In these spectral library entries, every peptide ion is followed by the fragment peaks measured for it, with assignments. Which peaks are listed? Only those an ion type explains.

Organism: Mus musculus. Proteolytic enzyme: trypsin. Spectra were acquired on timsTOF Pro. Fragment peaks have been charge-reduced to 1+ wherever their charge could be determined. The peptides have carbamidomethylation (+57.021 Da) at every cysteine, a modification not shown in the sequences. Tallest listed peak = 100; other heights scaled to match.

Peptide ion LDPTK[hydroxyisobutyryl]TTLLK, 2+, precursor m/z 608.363
(1215.719 46%) [precursor] / (1102.636 13%) [y9] / (987.609 100%) [y8] / (969.599 1%) [y8-H2O] / (890.555 6%) [y7] / (789.507 4%) [y6] / (575.375 3%) [y5] / (485.301 2%) [y8-H2O^2] /
(474.333 1%) [y4]
Conf.: probable, 90%

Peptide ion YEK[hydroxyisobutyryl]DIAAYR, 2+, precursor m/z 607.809
(1051.538 22%) [y8] / (1033.526 6%) [y8-H2O] / (922.497 100%) [y7] / (735.353 7%) [b5] / (708.365 73%) [y6] / (622.271 17%) [b4] / (604.262 5%) [b4-H2O] / (593.338 29%) [y5] /
(507.243 27%) [b3] / (480.255 38%) [y4] / (409.218 7%) [y3] / (338.179 5%) [y2] / (293.113 9%) [b2] / (265.118 17%) [a2]
Conf.: probable, 90%

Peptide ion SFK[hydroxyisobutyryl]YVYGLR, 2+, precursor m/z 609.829
(1218.644 85%) [precursor] / (1131.620 5%) [y8] / (984.549 72%) [y7] / (874.437 2%) [b6] / (856.417 2%) [b6-H2O] / (770.418 100%) [y6] / (711.370 11%) [b5] / (693.353 4%) [b5-H2O] /
(612.301 10%) [b4] / (607.355 28%) [y5] / (594.291 2%) [b4-H2O] / (514.263 1%) [b8-NH3^2] / (508.287 20%) [y4] / (477.271 3%) [int. K[hydroxyisobutyryl]YV] / (449.238 32%) [b3] / (431.226 3%) [b3-H2O] /
(421.244 2%) [a3] / (345.226 3%) [y3] / (288.204 2%) [y2]
Conf.: probable, 90%

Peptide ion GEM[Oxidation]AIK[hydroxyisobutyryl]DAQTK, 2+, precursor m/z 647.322
(1293.632 100%) [precursor] / (1107.568 4%) [y9] / (960.538 14%) [y8] / (942.519 5%) [y8-H2O] / (918.428 2%) [b8] / (889.503 17%) [y7] / (847.395 7%) [b7] / (776.419 40%) [y6] /
(615.322 8%) [precursor-CH4SO^2] / (562.288 9%) [y5] / (554.290 19%) [y9^2] / (522.292 4%) [y9-CH4SO^2] / (447.253 5%) [y4] / (405.143 8%) [b4] / (334.106 3%) [b3] / (332.164 3%) [int. M[Oxidation]AI]
Conf.: probable, 90%